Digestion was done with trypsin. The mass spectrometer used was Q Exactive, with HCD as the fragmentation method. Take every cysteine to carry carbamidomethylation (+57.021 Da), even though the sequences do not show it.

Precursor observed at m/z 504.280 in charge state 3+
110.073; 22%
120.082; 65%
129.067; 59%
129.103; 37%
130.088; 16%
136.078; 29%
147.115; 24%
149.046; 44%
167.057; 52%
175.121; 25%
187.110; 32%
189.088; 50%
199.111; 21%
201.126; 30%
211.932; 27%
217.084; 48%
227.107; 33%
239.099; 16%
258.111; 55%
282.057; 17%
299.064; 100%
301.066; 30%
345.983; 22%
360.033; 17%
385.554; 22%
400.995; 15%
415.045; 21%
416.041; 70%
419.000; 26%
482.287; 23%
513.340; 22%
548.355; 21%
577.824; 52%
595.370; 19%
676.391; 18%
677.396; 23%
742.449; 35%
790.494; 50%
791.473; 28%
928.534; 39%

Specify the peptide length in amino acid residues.
Length: 14 residues.

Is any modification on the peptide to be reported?
No modifications to list.

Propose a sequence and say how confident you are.
GAEVPESVFLHLGR [firm, 99%]

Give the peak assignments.
immonium H = 110.073; immonium F = 120.082; b2 = 129.067; y1 = 175.121; b3 = 258.111; y4 = 482.287; y10++ = 577.824; y5 = 595.370; y6 = 742.449; y8 = 928.534